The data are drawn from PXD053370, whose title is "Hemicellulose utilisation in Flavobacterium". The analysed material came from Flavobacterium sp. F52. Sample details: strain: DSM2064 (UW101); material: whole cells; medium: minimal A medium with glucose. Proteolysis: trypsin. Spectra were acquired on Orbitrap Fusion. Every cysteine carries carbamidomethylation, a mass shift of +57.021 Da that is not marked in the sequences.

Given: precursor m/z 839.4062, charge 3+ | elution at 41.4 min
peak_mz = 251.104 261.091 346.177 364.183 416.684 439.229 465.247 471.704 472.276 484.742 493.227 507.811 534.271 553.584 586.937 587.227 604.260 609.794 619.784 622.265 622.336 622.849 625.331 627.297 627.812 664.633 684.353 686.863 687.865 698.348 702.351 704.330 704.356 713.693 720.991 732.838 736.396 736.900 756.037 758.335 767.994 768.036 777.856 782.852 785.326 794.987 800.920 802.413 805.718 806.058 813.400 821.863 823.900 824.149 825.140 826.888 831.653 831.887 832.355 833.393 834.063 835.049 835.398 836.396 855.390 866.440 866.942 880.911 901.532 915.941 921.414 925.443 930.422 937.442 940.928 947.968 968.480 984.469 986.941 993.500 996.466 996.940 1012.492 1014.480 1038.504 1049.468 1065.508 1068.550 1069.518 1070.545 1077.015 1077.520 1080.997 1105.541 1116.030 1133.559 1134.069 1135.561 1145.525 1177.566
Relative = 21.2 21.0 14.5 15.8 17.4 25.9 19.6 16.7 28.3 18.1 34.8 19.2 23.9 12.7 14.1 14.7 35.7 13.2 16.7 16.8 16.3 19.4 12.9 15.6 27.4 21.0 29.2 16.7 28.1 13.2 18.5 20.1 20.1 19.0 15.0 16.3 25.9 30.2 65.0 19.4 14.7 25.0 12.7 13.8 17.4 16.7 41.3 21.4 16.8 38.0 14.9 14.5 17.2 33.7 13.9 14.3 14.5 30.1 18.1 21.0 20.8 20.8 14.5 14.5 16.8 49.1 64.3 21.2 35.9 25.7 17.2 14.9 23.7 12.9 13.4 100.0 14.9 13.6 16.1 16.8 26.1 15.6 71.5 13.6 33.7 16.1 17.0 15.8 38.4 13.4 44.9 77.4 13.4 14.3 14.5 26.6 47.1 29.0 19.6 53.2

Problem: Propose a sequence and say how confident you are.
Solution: YSLEEYMEVENDLLTSKPVEK (very strong, 99%)

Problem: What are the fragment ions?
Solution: [(472.276, "y4+"), (901.532, "y8+"), (507.811, "y9++"), (622.336, "y11++"), (686.863, "y12++"), (736.396, "y13++"), (800.920, "y14++"), (866.440, "y15++"), (947.968, "y16++"), (1012.492, "y17++"), (1077.015, "y18++"), (1133.559, "y19++"), (756.037, "y19+++"), (251.104, "b2+"), (364.183, "b3+"), (493.227, "b4+"), (622.265, "b5+"), (785.326, "b6+"), (346.177, "b3-H2O+"), (604.260, "b5-H2O+"), (833.393, "precursor-H2O+++"), (736.900, "y13++ 13C"), (866.942, "y15++ 13C"), (1077.520, "y18++ 13C"), (1134.069, "y19++ 13C")]